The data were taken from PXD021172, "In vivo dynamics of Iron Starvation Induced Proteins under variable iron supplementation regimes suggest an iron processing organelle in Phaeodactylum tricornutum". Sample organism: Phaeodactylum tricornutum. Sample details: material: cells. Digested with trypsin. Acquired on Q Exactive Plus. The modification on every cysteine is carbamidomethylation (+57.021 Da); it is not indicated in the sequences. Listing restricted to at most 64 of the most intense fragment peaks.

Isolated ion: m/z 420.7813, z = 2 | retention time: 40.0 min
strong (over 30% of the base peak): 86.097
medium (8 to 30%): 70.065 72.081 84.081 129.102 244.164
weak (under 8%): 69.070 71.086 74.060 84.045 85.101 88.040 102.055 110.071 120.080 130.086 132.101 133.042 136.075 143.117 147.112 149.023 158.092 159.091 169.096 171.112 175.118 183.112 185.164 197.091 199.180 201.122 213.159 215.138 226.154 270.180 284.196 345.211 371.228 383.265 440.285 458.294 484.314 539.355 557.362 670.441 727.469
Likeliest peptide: LGIVLTPK
Confidence: very high
Modifications: none
Mass error: +0.0 ppm
Intensity explained: 81%
Bonds covered: 7 of 7
Source protein: Large ribosomal subunit protein bL12 C-terminal domain-containing protein (PHATRDRAFT_35513, B7FZM3)
Residues: 121-128
Precursor neutral mass: 839.548 Da
Residues whose order the peaks leave open: none
Annotation:
- 70.07: immonium P
- 72.08: immonium V
- 74.06: immonium T
- 84.08: immonium K-NH3
- 86.10: immonium L/I
- 129.10: y1-H2O
- 130.09: y1-NH3
- 143.12: a2
- 147.11: y1
- 171.11: b2
- 185.16: int. IV-CO
- 213.16: int. IV
- 215.14: int. LT
- 226.15: y2-H2O
- 244.16: y2
- 270.18: y5-H2O(2+)
- 284.20: b3
- 345.21: y3
- 383.27: b4
- 440.29: y4-H2O
- 458.29: y4
- 539.36: y5-H2O
- 557.36: y5
- 670.44: y6
- 727.47: y7